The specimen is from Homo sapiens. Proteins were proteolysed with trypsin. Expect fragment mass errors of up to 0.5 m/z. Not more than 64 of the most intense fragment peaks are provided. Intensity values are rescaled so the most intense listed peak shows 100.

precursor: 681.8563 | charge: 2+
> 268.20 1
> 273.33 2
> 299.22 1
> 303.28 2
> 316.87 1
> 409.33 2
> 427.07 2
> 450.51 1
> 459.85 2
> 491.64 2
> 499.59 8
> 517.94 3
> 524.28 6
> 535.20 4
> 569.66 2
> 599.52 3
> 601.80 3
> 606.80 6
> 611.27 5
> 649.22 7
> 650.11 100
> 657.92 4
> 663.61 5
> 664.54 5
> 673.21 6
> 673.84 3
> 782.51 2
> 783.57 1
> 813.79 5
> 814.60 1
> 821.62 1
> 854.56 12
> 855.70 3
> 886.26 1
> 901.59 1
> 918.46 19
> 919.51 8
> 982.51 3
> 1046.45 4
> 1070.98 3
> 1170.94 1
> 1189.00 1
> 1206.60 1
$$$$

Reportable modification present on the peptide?
Yes. To be listed: oxidation on M11.

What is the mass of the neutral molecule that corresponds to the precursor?
The m/z less the proton mass (1.00728), all multiplied by 2, is 1361.698 Da.

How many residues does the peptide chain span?
Number of residues: 12.

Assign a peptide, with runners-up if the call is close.
  AASSKPEEIKM[+15.9949]R [0.99]

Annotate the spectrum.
[(918.46, "y7"), (1046.45, "y8"), (427.07, "b5-18"), (524.28, "b6-18"), (782.51, "b8-18"), (783.57, "b8-18 13C"), (919.51, "y7 13C")]

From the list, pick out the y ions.
y7 and y8.

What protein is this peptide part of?
Cyclin-T1 (CCNT1, O60563), residues 472 to 483.

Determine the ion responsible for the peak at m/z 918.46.
The annotation at m/z 918.46 is y7, which stands for the last 7 residues (PEEIKMR), charge 1+.

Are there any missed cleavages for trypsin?
1 missed: after K10.